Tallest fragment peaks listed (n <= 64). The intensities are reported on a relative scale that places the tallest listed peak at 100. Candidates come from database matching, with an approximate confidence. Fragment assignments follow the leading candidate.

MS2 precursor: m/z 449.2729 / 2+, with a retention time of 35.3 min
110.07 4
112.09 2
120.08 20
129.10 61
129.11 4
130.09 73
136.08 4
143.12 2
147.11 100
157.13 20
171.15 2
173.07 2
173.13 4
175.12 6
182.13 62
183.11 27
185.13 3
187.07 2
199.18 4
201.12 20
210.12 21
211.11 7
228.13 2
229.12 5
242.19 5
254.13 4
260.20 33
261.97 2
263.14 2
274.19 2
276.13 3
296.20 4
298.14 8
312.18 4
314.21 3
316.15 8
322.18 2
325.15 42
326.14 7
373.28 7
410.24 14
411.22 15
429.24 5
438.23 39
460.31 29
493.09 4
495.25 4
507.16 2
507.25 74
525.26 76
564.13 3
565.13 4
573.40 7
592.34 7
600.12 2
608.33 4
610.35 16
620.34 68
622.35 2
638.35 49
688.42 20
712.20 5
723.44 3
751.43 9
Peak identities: 147.11 y1, 260.20 y2, 373.28 y3, 460.31 y4, 573.40 y5, 228.13 b2, 325.15 b3, 438.23 b4, 525.26 b5, 638.35 b6, 751.43 b7, 129.10 y1-18, 130.09 y1-17, 242.19 y2-18, 210.12 b2-18, 211.11 b2-17, 507.25 b5-18, 620.34 b6-18, 410.24 a4, 610.35 a6, 173.13 internal IS-28, 183.11 internal IS-18, 201.12 internal IS, 296.20 internal ISL-18, 298.14 internal D[-18.0106]IS, 314.21 internal ISL, 411.22 internal D[-18.0106]ISL
Shortlist:
1. QVD[-18.0106]ISLIK (80%)
Observed mass: 896.531 Da

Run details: Digestion: trypsin. Tandem mass spectra were obtained on Orbitrap Exploris 480 by means of HCD fragmentation.